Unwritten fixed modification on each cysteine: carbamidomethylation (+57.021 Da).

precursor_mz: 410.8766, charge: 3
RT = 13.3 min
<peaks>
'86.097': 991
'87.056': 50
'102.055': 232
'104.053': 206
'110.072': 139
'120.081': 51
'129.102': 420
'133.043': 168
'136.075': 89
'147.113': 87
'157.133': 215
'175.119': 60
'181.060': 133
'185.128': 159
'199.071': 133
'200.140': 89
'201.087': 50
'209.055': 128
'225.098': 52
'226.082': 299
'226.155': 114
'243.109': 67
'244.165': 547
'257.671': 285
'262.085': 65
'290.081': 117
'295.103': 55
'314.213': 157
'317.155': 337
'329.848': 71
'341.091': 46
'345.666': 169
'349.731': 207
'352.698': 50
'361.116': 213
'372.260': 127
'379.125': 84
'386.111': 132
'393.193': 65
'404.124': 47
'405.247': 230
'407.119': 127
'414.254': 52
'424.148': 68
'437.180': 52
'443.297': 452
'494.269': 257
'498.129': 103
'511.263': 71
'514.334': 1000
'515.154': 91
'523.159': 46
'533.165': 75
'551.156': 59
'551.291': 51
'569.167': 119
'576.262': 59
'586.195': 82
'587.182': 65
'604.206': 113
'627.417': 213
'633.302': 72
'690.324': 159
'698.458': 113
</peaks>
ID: ENCEALAAKPK - 0.99
Matched intensity: 73%
Bonds covered: 10 of 10
Fragment matches: 86.097 (imm(L/I)), 87.056 (imm(N)), 102.055 (a1), 129.102 (y1-H2O), 133.043 (imm(C(cam))), 147.113 (y1), 157.133 (int AL-CO), 185.128 (int AL), 200.140 (int AK), 201.087 (int EA), 226.082 (b2-H2O), 226.155 (y2-H2O), 244.165 (y2), 257.671 (y5²⁺), 262.085 (int CE-CO), 290.081 (int CE), 314.213 (y6²⁺), 329.848 (y9³⁺), 349.731 (y7²⁺), 361.116 (int CEA), 372.260 (y3), 386.111 (b3-H2O), 404.124 (b3), 405.247 (y8-H2O²⁺), 414.254 (y8²⁺), 443.297 (y4), 494.269 (y9²⁺), 514.334 (y5), 515.154 (b4-H2O), 533.165 (b4), 551.291 (y10²⁺), 586.195 (b5-H2O), 587.182 (b5-NH3), 604.206 (b5), 627.417 (y6), 698.458 (y7)

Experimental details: The sample was taken from Homo sapiens. Sample conditions: strain: U2OS; treatment: hydroxyurea; time: 2 h; extract: His10-SUMO-2 conjugate purification (denaturing). The protein sample was treated with trypsin for digestion. The technique used to fragment the peptides was HCD.